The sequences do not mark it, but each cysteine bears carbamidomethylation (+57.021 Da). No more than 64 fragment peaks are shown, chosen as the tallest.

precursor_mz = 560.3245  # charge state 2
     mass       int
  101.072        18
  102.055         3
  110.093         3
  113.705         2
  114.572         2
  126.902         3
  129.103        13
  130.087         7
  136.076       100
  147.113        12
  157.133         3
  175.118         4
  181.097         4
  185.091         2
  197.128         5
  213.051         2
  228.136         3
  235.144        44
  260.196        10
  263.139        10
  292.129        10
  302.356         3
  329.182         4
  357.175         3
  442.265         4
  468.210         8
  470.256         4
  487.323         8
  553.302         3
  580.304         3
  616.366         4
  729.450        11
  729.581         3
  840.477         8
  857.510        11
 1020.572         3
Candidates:
1. VYQLEGGILK, 99%
Modified residues: none; Chemical formula: C52H86N12O15; Theoretical neutral mass: 1118.6336 Da; Mass error: +0.8 ppm; Matched intensity: 82%; Neutral mass: 1118.634 Da; Stretches of unproven order: G6-I8
Annotation: {"y1": 147.113, "y2": 260.196, "y5": 487.323, "y6": 616.366, "y7": 729.450, "y8": 857.510, "y9": 1020.572, "b2": 263.139, "y1-18": 129.103, "y1-17": 130.087, "y8-17": 840.477, "a2": 235.144, "internal-GGI": 228.136, "internal-YQ": 292.129, "internal-LEGG": 357.175, "imm. Q": 101.072, "imm. E": 102.055, "imm. Y": 136.076}

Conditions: The sample material stems from Cupriavidus necator H16. Promoter pull-down assays with crude protein extracts of a Ralstonia eutropha (Cupriavidus necator) H16-derived PHA copolymer-producing strain were used to find putative transcriptional regulators of the phasin gene phaP1 and the depolymerase genes phaZ3 and phaZ5. Extracts came from the growth phase (24 h, basal PHA) and the PHA-accumulation phase (72 h) on canola oil. Experimental condition: strain: Re2058/pCB113 (derived from H16); material: promoter pull-down eluate from crude protein extract; medium: mineral salts medium with canola oil and urea; treatment: promoter DNA pull-down. Protease used: trypsin. These spectra were measured on Q Exactive HF. Fragments with a clear isotope pattern were recalculated as singly charged ions.